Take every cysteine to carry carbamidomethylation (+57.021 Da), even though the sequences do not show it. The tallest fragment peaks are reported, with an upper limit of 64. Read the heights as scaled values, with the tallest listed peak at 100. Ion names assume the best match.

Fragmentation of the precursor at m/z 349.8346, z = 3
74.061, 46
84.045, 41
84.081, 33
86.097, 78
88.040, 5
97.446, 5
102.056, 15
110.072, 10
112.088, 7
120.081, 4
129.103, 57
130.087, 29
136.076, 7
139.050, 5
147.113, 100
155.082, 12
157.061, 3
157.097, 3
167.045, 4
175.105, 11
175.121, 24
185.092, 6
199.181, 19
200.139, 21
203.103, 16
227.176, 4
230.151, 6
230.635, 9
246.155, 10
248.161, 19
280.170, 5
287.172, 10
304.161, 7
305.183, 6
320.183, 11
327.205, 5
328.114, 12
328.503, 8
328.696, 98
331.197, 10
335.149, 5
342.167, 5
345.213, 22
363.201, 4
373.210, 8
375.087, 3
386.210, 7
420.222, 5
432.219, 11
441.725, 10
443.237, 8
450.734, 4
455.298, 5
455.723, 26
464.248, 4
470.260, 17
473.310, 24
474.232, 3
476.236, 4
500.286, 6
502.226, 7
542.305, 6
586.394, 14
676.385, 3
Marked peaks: 175.121 = y1 | 304.161 = y2 | 230.635 = y3^2 | 280.170 = y4^2 | 328.696 = y5^2 | 386.210 = y6^2 | 450.734 = y7^2 | 443.237 = y3-NH3 | 542.305 = y4-NH3 | 320.183 = y5-NH3^2 | 441.725 = y7-H2O^2 | 328.114 = b3-CH4SO | 328.503 = precursor-CH4SO^3 | 84.045 = imm. E-H2O | 88.040 = imm. D | 102.056 = imm. E | 112.088 = imm. R-NH3
Candidate: M(ox)EDPVRER, probability 99%
Formula: C41H70N14O16S
Error: +0.5 ppm
Bonds covered: 7 of 7
Protein match: Ankyrin-2 (Ank2, Q8C8R3)

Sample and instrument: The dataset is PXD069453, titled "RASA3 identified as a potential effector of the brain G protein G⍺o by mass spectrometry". Sample origin: Mus musculus. Sample details: material: whole brain lysate immunoprecipitate; treatment: control IgG IP; extract: gel plug in-gel tryptic digest. The digesting enzyme was trypsin. Fragment spectra were generated by HCD and measured on Q Exactive Plus.